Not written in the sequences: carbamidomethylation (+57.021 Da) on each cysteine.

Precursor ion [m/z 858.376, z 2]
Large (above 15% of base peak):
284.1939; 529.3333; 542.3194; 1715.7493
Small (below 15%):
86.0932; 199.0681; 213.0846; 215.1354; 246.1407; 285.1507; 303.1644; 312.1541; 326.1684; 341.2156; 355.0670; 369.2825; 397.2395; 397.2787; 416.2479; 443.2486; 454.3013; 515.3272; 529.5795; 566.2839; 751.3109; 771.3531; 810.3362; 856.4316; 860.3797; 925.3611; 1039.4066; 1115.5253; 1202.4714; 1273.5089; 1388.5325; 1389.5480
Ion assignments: {"y8": 810.3362, "y9": 925.3611, "y10": 1039.4066, "y11": 1202.4714, "y12": 1273.5089, "y13": 1388.5325, "y14^2": 751.3109, "b4": 443.2486, "prec": 1715.7493}
Putative peptide: LTIDAYNDGMDSGSEK (0.90)
Chemical formula: C70H110N18O30S
Calculated mass: 1714.7356 Da
Cleavages seen: 7 of 15
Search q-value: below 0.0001
Order not fixed by the main ion series: L1-T2, G9-K16

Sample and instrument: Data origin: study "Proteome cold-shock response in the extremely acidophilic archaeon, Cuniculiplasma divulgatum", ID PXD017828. Source species: Cuniculiplasma divulgatum. Proteolysis: trypsin.